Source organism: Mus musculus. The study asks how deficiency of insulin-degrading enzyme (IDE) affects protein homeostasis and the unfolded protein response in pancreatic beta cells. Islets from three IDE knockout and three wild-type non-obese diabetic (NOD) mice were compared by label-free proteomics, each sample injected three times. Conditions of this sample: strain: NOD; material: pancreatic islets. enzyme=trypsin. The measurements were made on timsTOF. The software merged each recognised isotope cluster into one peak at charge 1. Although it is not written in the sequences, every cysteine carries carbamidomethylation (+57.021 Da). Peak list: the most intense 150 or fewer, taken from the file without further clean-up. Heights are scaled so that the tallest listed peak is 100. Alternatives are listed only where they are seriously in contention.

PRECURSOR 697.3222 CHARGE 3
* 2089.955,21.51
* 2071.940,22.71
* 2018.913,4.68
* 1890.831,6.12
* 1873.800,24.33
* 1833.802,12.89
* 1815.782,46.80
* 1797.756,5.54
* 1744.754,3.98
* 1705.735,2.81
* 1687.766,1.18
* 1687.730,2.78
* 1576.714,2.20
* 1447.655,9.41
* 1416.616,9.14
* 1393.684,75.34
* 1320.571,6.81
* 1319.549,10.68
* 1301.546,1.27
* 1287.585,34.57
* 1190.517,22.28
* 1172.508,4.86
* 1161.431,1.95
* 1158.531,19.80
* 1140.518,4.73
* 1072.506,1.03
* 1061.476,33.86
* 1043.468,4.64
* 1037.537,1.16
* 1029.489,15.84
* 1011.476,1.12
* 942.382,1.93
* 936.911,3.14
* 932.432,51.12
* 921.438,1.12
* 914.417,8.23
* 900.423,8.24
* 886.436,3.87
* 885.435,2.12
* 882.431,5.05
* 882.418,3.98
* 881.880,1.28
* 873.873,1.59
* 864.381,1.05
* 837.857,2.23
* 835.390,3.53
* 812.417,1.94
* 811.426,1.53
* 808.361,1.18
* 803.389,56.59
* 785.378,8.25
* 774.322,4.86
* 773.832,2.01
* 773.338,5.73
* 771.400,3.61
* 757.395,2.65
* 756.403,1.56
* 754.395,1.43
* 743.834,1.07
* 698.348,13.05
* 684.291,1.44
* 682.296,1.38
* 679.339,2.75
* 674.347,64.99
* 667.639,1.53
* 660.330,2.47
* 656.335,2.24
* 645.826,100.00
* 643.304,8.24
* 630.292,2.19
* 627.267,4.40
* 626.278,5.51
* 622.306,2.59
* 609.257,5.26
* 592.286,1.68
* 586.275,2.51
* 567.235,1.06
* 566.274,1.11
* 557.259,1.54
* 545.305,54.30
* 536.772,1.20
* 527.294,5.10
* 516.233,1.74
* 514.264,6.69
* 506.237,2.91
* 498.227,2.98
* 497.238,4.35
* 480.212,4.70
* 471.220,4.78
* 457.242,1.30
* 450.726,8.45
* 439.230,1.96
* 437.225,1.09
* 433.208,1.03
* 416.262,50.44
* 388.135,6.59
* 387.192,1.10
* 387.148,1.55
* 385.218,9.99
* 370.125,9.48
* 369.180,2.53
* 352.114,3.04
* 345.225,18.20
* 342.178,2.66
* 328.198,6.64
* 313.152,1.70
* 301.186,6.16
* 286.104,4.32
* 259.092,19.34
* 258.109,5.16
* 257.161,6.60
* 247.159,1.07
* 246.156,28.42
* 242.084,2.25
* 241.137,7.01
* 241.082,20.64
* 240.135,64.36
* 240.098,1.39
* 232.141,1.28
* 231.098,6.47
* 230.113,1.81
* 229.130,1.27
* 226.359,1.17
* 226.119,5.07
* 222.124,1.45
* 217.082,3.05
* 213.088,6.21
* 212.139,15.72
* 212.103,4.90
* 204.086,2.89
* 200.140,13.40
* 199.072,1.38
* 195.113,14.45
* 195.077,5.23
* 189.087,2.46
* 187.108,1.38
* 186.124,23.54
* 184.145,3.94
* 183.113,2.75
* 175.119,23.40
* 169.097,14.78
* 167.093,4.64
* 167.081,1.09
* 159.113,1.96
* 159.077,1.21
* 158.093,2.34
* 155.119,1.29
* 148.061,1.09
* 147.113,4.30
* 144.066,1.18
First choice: unknown
Precursor neutral mass: 2088.945 Da